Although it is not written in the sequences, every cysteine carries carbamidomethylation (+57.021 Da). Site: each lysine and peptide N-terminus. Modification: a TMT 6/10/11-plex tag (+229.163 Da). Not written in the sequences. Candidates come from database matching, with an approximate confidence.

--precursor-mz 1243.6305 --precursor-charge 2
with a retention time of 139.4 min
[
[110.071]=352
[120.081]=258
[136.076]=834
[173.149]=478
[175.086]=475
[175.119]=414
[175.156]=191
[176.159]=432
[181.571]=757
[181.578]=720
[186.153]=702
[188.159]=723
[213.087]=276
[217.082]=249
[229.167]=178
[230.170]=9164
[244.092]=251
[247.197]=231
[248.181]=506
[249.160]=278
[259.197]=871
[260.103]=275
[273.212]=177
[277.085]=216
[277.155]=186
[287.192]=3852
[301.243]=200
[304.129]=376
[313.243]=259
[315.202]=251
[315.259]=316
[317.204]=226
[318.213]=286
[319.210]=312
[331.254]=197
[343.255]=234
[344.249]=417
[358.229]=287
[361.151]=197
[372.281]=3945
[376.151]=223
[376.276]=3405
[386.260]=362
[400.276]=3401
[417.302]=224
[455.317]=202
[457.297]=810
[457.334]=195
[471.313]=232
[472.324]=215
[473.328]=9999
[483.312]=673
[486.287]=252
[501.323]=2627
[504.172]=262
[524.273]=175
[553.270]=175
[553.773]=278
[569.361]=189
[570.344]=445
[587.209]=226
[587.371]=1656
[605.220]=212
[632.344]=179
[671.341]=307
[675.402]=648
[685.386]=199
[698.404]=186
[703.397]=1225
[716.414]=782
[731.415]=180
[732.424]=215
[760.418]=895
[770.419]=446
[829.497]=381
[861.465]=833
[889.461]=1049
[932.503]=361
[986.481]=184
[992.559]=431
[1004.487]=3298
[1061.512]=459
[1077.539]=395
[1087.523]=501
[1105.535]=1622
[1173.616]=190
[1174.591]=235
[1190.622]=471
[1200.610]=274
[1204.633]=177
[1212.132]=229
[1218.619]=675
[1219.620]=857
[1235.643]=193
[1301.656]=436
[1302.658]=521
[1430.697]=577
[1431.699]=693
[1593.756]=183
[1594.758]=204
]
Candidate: GITW[Oxidation]GEDTLM[Oxidation]EYLENPK
Estimated confidence: 90%
Mods: oxidation on W4 and oxidation on M10
Monoisotopic mass: 2485.2452 Da
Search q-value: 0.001
Protein: Cytochrome c, somatic (Cycs, P62897)
Organism: Mus musculus
Stretches of unproven order: M10-E11
Matched peaks:
mz,ion
376.276,y1
473.328,y2
587.371,y3
716.414,y4
829.497,y5
992.559,y6
287.192,b1
400.276,b2
501.323,b3
703.397,b4
760.418,b5
889.461,b6
1004.487,b7
1105.535,b8
1218.619,b9
455.317,y2-H2O
569.361,y3-H2O
570.344,y3-NH3
698.404,y4-H2O
1204.633,y8-CH4SO
483.312,b3-H2O
685.386,b4-H2O
986.481,b7-H2O
1087.523,b8-H2O
1200.610,b9-H2O
1301.656,b10-CH4SO
1430.697,b11-CH4SO
1593.756,b12-CH4SO
259.197,a1
372.281,a2
675.402,a4
732.424,a5
861.465,a6
1077.539,a8
1190.622,a9
217.082,int. DT
244.092,int. EN
249.160,int. YL-CO
260.103,int. W[Oxidation]G
277.085,int. M[Oxidation]E
277.155,int. YL
304.129,int. TW[Oxidation]
361.151,int. TW[Oxidation]G
504.172,int. W[Oxidation]GED
136.076,imm Y
230.170,whole tag
1219.620,b9 iso1
1302.658,b10-CH4SO iso1
1431.699,b11-CH4SO iso1
1594.758,b12-CH4SO iso1

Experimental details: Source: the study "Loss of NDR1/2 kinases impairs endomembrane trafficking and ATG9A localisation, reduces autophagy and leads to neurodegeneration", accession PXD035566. The analysed material came from Mus musculus. Sample details: strain: C57BL/6J background; material: hippocampus; time: postnatal day 20; extract: total proteome (phospho-enrichment flow-through), high-pH reversed-phase fraction; tmt mix: 5 control and 5 Ndr1/2 double knockout hippocampi; fraction: high-pH fraction 4. Digestion was done with trypsin. Acquisition: HCD on Orbitrap Eclipse.